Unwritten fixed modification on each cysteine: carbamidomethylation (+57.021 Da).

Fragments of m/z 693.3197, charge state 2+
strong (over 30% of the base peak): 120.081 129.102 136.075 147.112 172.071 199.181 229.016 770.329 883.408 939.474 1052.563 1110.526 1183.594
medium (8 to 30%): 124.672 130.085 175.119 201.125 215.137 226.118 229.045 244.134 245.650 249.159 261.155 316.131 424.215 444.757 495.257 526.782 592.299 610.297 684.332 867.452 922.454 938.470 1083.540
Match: GNMSLICWYNK (confidence 99%)
Mods: only the fixed ones
Theoretical neutral mass: 1384.6268 Da
Error: -1.4 ppm
Backbone bonds with an ion: 8 of 10
Organism: Homo sapiens
Neutral mass: 1384.625 Da
Stretches of unproven order: G1-N2, S4-L5
Explained peaks: 129.10 = y1-H2O, 130.09 = y1-NH3, 136.08 = imm. Y, 147.11 = y1, 172.07 = b2, 261.16 = y2, 424.22 = y3, 610.30 = y4, 770.33 = y5, 883.41 = y6, 1083.54 = y8

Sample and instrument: Species: Homo sapiens. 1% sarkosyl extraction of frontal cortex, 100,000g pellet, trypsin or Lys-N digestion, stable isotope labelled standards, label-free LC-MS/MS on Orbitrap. Recorded for this sample: material: frontal cortex; clinical group: Alzheimer's disease. Protease used: trypsin. Mass spectrometer: Orbitrap Eclipse. Fragmentation method: HCD.